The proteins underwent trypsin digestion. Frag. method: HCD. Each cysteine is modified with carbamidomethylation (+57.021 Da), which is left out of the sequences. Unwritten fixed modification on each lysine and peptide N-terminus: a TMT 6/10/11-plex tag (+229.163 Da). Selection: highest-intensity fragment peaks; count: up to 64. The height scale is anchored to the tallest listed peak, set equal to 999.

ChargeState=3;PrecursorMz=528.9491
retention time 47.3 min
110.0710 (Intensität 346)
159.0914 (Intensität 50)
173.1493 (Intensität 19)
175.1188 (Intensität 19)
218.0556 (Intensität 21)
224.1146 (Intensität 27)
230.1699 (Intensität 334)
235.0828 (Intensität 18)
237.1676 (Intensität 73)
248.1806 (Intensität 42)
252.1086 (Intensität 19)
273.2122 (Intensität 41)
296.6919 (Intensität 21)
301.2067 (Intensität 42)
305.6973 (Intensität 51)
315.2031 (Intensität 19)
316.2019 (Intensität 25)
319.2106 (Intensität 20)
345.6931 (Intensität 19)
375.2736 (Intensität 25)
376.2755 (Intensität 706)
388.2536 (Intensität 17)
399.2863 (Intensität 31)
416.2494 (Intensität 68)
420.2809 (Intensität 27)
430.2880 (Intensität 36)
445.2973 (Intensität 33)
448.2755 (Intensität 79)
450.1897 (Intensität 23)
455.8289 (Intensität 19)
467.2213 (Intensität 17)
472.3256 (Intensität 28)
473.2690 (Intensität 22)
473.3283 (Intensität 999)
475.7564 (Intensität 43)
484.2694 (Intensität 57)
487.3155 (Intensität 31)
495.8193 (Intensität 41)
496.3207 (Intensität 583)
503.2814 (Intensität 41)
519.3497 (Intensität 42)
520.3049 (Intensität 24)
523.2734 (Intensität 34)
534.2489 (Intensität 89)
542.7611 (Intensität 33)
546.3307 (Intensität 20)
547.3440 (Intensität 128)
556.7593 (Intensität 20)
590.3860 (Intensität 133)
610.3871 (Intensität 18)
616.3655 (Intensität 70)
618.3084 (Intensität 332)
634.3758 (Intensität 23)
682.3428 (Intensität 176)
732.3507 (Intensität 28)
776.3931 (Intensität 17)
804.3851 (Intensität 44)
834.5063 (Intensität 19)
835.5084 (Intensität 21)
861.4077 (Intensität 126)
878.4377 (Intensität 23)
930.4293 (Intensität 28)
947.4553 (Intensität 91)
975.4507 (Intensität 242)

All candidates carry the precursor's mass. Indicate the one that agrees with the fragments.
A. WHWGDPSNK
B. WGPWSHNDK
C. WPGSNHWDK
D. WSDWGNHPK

The answer is WSDWGNHPK, option D.

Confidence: confident, 99%
Explained peaks:
* 110.0710 = immonium H
* 159.0914 = immonium W
* 224.1146 = int(NH-28)
* 230.1699 = cleaved tag
* 237.1676 = y(2)^2
* 252.1086 = int(NH)
* 305.6973 = y(3)^2
* 376.2755 = y(1)
* 388.2536 = a(1)
* 416.2494 = b(1)
* 473.3283 = y(2)
* 475.7564 = y(6)-17^2
* 484.2694 = y(6)^2
* 503.2814 = b(2)
* 523.2734 = p-17^3
* 556.7593 = b(7)^2
* 610.3871 = y(3)
* 618.3084 = b(3)
* 776.3931 = a(4)
* 804.3851 = b(4)
* 861.4077 = b(5)
* 947.4553 = a(6)
* 975.4507 = b(6)